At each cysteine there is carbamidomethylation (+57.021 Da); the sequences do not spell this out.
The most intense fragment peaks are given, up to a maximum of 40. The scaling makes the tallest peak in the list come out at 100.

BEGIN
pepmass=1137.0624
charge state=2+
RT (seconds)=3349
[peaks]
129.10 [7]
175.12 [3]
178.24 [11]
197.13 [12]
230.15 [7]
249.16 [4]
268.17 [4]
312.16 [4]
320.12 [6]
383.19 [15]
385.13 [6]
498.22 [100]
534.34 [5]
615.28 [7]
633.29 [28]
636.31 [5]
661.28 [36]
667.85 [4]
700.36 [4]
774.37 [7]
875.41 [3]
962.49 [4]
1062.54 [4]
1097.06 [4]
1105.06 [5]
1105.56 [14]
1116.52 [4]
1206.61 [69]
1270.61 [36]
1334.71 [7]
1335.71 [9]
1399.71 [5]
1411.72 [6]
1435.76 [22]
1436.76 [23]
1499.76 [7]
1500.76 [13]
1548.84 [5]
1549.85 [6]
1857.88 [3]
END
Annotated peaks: 175.12 = y1, 534.34 = y4, 1270.61 = y10, 1499.76 = y12, 197.13 = b2, 268.17 = b3, 383.19 = b4, 498.22 = b5, 661.28 = b6, 774.37 = b7, 875.41 = b8, 962.49 = y8-CH4SO, 1206.61 = y10-CH4SO, 1334.71 = y11-CH4SO, 1435.76 = y12-CH4SO, 1548.84 = y13-CH4SO, 633.29 = a6, 1105.06 = p-CH4SO^2, 230.15 = int(TK), 1335.71 = y11-CH4SO iso1, 1436.76 = y12-CH4SO iso1, 1500.76 = y12 iso1, 1549.85 = y13-CH4SO iso1
Peptide: [Delta:H(2)C(2)]-IGADDYITKPFSM[Oxidation]EELVFR 90%
Mods: an acetaldehyde adduct on the N-terminus and oxidation on M13; Intensity explained: 82%; Bond coverage: 10 of 18; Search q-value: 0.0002; Neutral mass: 2272.110 Da; Order not fixed by the main ion series: I1-G2, P10-E15, L16-F18

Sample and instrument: The sample derives from Prevotella intermedia ATCC 25611 = DSM 20706. Sample conditions: strain: ATCC 25611. The sample was digested using trypsin. These are HCD spectra acquired on Orbitrap Fusion Lumos.